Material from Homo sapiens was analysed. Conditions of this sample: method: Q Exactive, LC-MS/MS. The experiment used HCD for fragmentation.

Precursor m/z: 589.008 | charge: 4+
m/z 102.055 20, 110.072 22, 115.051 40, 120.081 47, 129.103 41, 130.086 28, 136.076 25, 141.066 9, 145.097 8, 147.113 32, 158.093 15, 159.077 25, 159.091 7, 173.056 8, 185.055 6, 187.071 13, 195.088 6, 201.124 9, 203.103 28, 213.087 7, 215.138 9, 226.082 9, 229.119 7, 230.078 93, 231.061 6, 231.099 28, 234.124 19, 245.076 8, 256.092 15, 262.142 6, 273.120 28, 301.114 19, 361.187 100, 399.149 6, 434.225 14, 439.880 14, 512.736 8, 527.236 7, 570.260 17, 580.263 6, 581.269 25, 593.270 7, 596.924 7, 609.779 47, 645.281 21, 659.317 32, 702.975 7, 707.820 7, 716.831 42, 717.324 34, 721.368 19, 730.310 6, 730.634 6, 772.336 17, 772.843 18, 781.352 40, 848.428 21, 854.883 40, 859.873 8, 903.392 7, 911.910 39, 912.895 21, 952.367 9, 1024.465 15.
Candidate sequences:
1. GGDATENFEDVGHSTDAREMSK, 99%
Modifications: none | Theoretical neutral mass: 2351.9924 Da | Neutral mass: 2352.003 Da
Matched peaks:
m/z 102.055 20 <E immonium>, 110.072 22 <H immonium>, 115.051 40 <b(2)>, 120.081 47 <F immonium>, 129.103 41 <y(1)-H2O>, 130.086 28 <y(1)-NH3>, 136.076 25 <unassigned>, 141.066 9 <unassigned>, 145.097 8 <unassigned>, 147.113 32 <y(1)>, 158.093 15 <unassigned>, 159.077 25 <int. DA-CO>, 159.091 7 <unassigned>, 173.056 8 <int. GD>, 185.055 6 <unassigned>, 187.071 13 <int. DA>, 195.088 6 <int. GH>, 201.124 9 <unassigned>, 203.103 28 <int. TE-CO>, 213.087 7 <int. TE-H2O>, 215.138 9 <unassigned>, 226.082 9 <unassigned>, 229.119 7 <unassigned>, 230.078 93 <b(3)>, 231.061 6 <unassigned>, 231.099 28 <int. TE>, 234.124 19 <unassigned>, 245.076 8 <int. ED>, 256.092 15 <unassigned>, 262.142 6 <unassigned>, 273.120 28 <a(4)>, 301.114 19 <b(4)>, 361.187 100 <y(6)++>, 399.149 6 <unassigned>, 434.225 14 <unassigned>, 439.880 14 <y(12)+++>, 512.736 8 <y(9)++>, 527.236 7 <unassigned>, 570.260 17 <y(15)+++>, 580.263 6 <unassigned>, 581.269 25 <y(10)++>, 593.270 7 <unassigned>, 596.924 7 <unassigned>, 609.779 47 <y(11)++>, 645.281 21 <unassigned>, 659.317 32 <y(12)++>, 702.975 7 <unassigned>, 707.820 7 <y(13)-H2O++>, 716.831 42 <y(13)++>, 717.324 34 <unassigned>, 721.368 19 <y(6)>, 730.310 6 <unassigned>, 730.634 6 <unassigned>, 772.336 17 <unassigned>, 772.843 18 <y(14)-NH3++>, 781.352 40 <y(14)++>, 848.428 21 <unassigned>, 854.883 40 <y(15)++>, 859.873 8 <unassigned>, 903.392 7 <y(16)-NH3++>, 911.910 39 <y(16)++>, 912.895 21 <unassigned>, 952.367 9 <unassigned>, 1024.465 15 <unassigned>.